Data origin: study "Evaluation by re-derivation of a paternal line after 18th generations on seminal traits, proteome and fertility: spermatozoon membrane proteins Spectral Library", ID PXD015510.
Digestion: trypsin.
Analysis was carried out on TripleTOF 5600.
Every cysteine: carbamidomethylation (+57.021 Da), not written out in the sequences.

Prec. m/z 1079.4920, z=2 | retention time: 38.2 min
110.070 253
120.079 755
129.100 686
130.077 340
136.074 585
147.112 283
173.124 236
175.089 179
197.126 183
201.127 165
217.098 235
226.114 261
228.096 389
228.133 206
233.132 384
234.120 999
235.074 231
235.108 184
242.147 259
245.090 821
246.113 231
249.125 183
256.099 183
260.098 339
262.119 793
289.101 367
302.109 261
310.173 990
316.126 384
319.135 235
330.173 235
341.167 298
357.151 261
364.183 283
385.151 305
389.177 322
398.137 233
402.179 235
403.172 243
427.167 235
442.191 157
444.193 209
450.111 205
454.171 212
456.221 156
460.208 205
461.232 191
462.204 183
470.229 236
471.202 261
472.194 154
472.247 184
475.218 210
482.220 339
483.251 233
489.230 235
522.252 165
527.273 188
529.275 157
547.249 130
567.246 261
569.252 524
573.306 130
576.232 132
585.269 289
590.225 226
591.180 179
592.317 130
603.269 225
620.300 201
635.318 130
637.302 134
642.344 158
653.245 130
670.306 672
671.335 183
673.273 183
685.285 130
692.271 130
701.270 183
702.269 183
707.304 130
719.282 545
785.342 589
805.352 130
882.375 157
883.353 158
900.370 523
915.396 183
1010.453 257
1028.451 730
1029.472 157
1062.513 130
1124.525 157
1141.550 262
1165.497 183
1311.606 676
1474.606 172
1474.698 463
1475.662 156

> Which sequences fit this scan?
* NFGTSLYSM[+15.9949]IKDDTSGDYK | very strong, 99%

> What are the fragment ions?
234.120 [a2]; 310.173 [y2]; 245.090 [b2-NH3]; 262.119 [b2]; 120.079 [immonium F]; 1028.451 [y9]; 129.100 [y1-H2O]; 1311.606 [y12-CH4SO]; 670.306 [y6]; 785.342 [y7]; 136.074 [immonium Y]; 569.252 [y5]; 900.370 [y8]; 482.220 [y4]; 147.112 [y1]; 364.183 [internal SLY]; 1141.550 [y10]; 302.109 [b3-NH3]; 1010.453 [y9-H2O]; 402.179 [b4-H2O]; 319.135 [b3]; 398.137 [internal YSM[+15.9949]]; 603.269 [b6-NH3]; 620.300 [b6]; 1124.525 [y10-NH3]

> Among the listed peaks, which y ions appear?
y1, y2, y4, y5, y6, y7, y8, y9 and y10.

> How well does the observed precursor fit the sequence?
Calculated m/z: 1079.4859; error: +5.7 ppm.

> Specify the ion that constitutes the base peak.
m/z 234.120 is assigned as a2, that is, the first 2 residues (NF), charge 1+, minus CO.